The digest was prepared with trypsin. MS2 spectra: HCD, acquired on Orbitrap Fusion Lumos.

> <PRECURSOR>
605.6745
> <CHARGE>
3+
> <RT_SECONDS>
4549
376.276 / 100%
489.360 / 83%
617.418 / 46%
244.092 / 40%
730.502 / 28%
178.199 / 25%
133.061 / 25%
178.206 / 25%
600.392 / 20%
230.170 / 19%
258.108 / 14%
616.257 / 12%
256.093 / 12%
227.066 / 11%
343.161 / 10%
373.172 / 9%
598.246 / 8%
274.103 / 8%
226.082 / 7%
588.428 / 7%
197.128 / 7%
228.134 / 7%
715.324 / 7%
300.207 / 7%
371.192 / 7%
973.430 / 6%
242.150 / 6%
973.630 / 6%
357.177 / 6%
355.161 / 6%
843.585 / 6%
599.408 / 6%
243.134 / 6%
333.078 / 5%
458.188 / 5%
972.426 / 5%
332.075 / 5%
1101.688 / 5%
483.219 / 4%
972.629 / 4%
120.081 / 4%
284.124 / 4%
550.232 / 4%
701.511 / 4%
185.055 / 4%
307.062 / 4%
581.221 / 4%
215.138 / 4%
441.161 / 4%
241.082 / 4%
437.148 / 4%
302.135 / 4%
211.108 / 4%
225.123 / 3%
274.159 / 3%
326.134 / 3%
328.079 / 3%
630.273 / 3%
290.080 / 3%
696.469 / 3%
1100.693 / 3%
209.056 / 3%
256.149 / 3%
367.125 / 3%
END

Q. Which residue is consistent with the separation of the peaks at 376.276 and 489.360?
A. A gap of 113.084 fits leucine or isoleucine (L/I), residue mass 113.084.

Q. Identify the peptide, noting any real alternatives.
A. DQVDSAVQELLQLK[TMT6plex] (firm, 99%)

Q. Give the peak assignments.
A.
- int(EL-CO), 215.138
- int(EL-H2O), 225.123
- b2-H2O+, 226.082
- b2-NH3+, 227.066
- int(QV), 228.134
- cleaved tag, 230.170
- int(LQ), 242.150
- int(EL), 243.134
- b2+, 244.092
- int(DSA-H2O), 256.093
- int(QE), 258.108
- int(DSA), 274.103
- int(VDS-H2O), 284.124
- int(VDS), 302.135
- b3-NH3+, 326.134
- b3+, 343.161
- int(VQE), 357.177
- int(QEL), 371.192
- int(VDSA), 373.172
- y1+, 376.276
- b4-NH3+, 441.161
- b4+, 458.188
- y2+, 489.360
- b6-H2O+, 598.246
- y3-H2O+, 599.408
- b6+, 616.257
- y3+, 617.418
- b7+, 715.324
- y4+, 730.502
- y5+, 843.585
- b9+, 972.426
- y6+, 972.629
- y7+, 1100.693

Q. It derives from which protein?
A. Bifunctional glutamate/proline--tRNA ligase (Eprs1, Q8CGC7), residues 926 to 939.